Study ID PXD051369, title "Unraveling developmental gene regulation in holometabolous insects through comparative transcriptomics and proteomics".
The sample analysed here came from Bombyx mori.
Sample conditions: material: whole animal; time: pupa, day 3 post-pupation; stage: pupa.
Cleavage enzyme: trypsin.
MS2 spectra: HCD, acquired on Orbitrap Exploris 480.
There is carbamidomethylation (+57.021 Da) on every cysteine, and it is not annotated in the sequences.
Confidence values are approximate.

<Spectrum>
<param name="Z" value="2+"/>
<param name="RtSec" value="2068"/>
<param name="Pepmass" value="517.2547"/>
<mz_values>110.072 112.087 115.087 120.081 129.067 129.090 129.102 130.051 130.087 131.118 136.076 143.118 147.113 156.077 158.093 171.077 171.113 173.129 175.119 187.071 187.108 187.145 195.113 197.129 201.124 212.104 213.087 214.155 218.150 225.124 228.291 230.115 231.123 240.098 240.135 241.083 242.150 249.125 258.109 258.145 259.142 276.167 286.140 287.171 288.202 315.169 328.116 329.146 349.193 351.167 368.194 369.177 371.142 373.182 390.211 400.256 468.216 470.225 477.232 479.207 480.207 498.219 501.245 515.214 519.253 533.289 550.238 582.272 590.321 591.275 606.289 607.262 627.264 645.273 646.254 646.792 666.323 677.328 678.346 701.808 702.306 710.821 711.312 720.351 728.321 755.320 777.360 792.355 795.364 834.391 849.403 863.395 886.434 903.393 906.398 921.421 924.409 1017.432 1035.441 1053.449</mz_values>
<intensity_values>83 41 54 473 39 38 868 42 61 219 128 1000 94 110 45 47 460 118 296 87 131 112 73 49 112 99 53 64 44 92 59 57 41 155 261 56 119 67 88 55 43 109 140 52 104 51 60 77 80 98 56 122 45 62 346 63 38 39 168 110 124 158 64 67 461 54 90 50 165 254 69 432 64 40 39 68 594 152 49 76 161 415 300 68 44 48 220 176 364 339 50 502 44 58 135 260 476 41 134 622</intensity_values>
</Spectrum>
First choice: AVADAEQMAK (confident, 99%)
Chemical formula: C42H72N12O16S
Mass error: +3.7 ppm
Bond coverage: 7 of 9
Peaks accounted for: 129.102 y1-18; 130.087 y1-17; 143.118 a2; 147.113 y1; 171.113 b2; 201.124 y2-17; 214.155 a3; 218.150 y2; 242.150 b3; 349.193 y3; 606.289 y5; 677.328 y6; 792.355 y7; 863.395 y8
Probable co-eluting peptide: IQEKEEEFENTR/3 at m/z 517.91, with 175.119 y1; 276.167 y2; 390.211 y3; 519.253 y4; 666.323 y5; 795.364 y6; 924.409 y7; 1053.449 y8